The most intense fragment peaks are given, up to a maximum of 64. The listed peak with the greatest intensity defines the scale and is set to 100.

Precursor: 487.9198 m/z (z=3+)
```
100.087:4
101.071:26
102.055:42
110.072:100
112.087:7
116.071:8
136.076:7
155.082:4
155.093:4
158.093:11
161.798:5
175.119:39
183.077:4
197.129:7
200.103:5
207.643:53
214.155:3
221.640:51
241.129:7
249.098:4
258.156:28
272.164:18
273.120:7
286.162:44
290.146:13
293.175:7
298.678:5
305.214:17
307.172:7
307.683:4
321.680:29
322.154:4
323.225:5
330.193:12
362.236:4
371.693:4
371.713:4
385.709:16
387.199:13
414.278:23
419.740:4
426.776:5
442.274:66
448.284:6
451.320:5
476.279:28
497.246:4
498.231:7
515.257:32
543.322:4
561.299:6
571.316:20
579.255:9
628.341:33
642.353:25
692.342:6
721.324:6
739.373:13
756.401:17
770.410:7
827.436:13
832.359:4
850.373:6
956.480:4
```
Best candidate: (+304.21)-HEAQIQEM(+15.99)R (99%)
Mass error: +0.6 ppm
Share of listed intensity explained: 70%
Backbone bonds with an ion: 7 of 8
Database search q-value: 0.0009
Source protein: Myosin-9 (MYH9, P35579)
Location: 1183-1191
Protein's organism: Homo sapiens
Observed mass: 1460.738 Da
Residues whose order the peaks leave open: Q6-E7
Matched peaks:
```
100.087:4 [?]
101.071:26 [Q immonium]
102.055:42 [E immonium]
110.072:100 [H immonium]
112.087:7 [R-NH3 immonium]
116.071:8 [?]
136.076:7 [?]
155.082:4 [?]
155.093:4 [?]
158.093:11 [y1-NH3]
161.798:5 [?]
175.119:39 [y1]
183.077:4 [?]
197.129:7 [?]
200.103:5 [internal AQ]
207.643:53 [?]
214.155:3 [?]
221.640:51 [b1 2+]
241.129:7 [?]
249.098:4 [?]
258.156:28 [y2-CH4SO]
272.164:18 [?]
273.120:7 [?]
286.162:44 [b2 2+]
290.146:13 [?]
293.175:7 [?]
298.678:5 [?]
305.214:17 [intact tag]
307.172:7 [?]
307.683:4 [?]
321.680:29 [b3 2+]
322.154:4 [y2]
323.225:5 [?]
330.193:12 [?]
362.236:4 [?]
371.693:4 [?]
371.713:4 [?]
385.709:16 [b4 2+]
387.199:13 [y3-CH4SO]
414.278:23 [a1]
419.740:4 [?]
426.776:5 [?]
442.274:66 [b1]
448.284:6 [?]
451.320:5 [?]
476.279:28 [?]
497.246:4 [?]
498.231:7 [?]
515.257:32 [y4-CH4SO]
543.322:4 [a2]
561.299:6 [?]
571.316:20 [b2]
579.255:9 [y4]
628.341:33 [y5-CH4SO]
642.353:25 [b3]
692.342:6 [y5]
721.324:6 [?]
739.373:13 [?]
756.401:17 [y6-CH4SO]
770.410:7 [b4]
827.436:13 [y7-CH4SO]
832.359:4 [?]
850.373:6 [?]
956.480:4 [y8-CH4SO]
```

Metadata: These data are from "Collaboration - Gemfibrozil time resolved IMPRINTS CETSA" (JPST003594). Origin (species): Homo sapiens. The sample: strain: PC3; fraction: 18. Digestion: trypsin. MS2 spectra: HCD, acquired on Q Exactive.